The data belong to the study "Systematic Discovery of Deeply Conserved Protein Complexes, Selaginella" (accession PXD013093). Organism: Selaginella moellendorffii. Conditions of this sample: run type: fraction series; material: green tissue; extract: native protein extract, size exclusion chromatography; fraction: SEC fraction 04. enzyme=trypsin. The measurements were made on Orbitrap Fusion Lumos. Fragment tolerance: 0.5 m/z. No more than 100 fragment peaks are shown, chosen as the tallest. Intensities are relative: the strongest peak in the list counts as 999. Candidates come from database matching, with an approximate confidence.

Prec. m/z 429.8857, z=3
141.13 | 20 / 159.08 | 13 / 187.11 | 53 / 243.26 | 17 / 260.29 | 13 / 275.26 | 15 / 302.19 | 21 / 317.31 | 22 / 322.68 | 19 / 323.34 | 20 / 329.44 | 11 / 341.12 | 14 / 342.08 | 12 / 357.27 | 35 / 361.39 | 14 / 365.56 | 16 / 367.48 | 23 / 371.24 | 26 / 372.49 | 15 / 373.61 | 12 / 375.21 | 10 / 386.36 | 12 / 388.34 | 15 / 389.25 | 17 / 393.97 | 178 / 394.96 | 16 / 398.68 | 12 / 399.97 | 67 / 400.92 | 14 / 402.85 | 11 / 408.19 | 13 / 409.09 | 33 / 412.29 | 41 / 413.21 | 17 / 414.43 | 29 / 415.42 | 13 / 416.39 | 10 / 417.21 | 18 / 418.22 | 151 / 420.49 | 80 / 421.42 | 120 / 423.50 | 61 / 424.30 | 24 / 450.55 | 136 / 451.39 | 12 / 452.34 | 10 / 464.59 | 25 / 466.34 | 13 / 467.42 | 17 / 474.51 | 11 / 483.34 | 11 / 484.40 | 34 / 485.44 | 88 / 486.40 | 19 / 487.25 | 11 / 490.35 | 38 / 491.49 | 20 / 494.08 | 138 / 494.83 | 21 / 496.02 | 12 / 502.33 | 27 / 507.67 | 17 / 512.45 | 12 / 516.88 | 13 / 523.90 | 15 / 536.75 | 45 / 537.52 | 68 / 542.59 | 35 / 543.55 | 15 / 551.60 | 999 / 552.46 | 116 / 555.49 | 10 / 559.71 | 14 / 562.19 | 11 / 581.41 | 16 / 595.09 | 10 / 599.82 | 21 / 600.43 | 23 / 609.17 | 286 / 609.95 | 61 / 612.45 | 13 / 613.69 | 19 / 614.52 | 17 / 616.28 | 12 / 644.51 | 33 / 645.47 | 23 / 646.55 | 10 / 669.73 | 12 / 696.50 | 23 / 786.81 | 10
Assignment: ADDSIGPEVEKK
Assignment confidence: 99%
Modified residues: none
Molecular formula: C54H90N14O22
Theoretical neutral mass: 1286.6354 Da
Precursor mass error: -0.1 ppm
Intensity explained: 46%
Backbone bonds with an ion: 5 of 11
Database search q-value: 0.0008
Neutral mass: 1286.635 Da
Order not shown by the fragments: G6-K12
Peak annotations: 187.11 = b2; 302.19 = b3; 393.97 = y7^2+; 450.55 = y8^2+; 494.08 = y9^2+; 502.33 = b5; 551.60 = y10^2+; 609.17 = y11^2+